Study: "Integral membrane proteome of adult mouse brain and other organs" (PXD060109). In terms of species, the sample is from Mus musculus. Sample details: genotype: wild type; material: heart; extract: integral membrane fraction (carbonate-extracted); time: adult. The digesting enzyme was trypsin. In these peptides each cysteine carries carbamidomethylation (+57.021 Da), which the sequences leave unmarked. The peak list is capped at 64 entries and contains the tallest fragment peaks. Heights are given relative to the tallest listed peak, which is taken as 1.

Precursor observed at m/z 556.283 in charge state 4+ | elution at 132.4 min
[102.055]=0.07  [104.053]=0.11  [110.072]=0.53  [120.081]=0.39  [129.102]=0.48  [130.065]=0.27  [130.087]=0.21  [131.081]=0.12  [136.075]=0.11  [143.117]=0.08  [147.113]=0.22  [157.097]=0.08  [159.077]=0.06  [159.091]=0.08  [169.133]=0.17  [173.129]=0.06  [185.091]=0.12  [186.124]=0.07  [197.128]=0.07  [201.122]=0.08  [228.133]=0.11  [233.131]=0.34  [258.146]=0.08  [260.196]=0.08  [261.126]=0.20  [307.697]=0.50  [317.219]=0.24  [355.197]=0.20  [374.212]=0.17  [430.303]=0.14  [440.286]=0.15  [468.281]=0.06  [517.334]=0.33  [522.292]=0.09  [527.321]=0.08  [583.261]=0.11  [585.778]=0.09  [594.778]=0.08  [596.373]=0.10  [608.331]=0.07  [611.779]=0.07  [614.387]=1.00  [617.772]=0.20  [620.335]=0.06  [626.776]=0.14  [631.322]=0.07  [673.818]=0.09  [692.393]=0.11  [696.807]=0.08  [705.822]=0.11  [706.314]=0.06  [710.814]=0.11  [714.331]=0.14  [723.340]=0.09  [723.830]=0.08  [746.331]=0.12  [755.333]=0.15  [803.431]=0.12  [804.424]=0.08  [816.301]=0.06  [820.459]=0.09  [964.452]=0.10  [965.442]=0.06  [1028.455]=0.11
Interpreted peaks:
104.053  M immonium
110.072  H immonium
129.102  y1-H2O+
130.087  y1-NH3+
147.113  y1+
157.097  int(PS-CO)
159.091  W immonium
173.129  int(IS-CO)
185.091  int(PS)
197.128  b2-CH4SO+
201.122  int(IS)
233.131  a2+
258.146  int(SLG)
260.196  y2+
261.126  b2+
307.697  y6++
317.219  y3+
355.197  int(AVPS)
374.212  b3+
430.303  y4+
468.281  int(PSLGL)
517.334  y5+
583.261  b10++
596.373  y6-H2O+
614.387  y6+
617.772  b11-H2O++
626.776  b11++
710.814  b12-H2O++
746.331  b13-H2O++
755.333  b13++
816.301  b7+
964.452  b9-CH4SO+
1028.455  b9+
Sequences that fit:
1. M[+15.9949]LISSEDVLHSWAVPSLGLK and an aluminium ion in place of three protons (+23.958 Da), position not fixed by the fragments (very likely)
Neutral mass: 2221.103 Da